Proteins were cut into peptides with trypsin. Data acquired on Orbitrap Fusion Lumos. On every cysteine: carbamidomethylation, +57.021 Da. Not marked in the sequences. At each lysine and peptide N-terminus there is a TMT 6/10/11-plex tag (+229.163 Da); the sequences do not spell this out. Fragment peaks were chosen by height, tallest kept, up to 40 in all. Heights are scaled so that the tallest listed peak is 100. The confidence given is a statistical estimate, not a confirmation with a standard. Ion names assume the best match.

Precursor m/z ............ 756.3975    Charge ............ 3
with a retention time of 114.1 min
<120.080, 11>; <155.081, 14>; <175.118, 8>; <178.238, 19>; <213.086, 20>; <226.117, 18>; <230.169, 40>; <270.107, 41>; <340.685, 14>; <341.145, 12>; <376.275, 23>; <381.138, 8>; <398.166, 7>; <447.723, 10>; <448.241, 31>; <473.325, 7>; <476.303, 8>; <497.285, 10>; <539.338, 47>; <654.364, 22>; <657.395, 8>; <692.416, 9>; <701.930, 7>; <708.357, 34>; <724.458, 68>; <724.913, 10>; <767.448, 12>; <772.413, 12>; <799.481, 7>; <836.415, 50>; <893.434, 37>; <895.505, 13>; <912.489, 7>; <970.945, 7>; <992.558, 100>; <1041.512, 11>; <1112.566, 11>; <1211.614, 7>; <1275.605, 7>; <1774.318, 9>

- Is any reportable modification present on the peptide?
  Yes, list oxidation on M1.

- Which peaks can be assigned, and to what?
  155.081 internal-GP, 213.086 internal-PD, 226.117 internal-PGA, 230.169 tag ion, 270.107 internal-GPD, 341.145 internal-GPDA, 376.275 y1, 398.166 internal-QGPD, 448.241 b2, 539.338 y2, 654.364 y3, 708.357 b4, 767.448 y4, 772.413 b5-CH4SO, 836.415 b5, 893.434 b6, 895.505 y6, 992.558 y7, 1041.512 b8-CH4SO, 1211.614 b10-CH4SO

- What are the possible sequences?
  {"M[+15.9949]APYQGPDAVPGALDYK": "almost certain, 99%"}

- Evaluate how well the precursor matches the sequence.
  Compared with the calculated m/z (756.3976), the error amounts to -0.1 ppm.

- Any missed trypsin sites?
  The peptide contains none.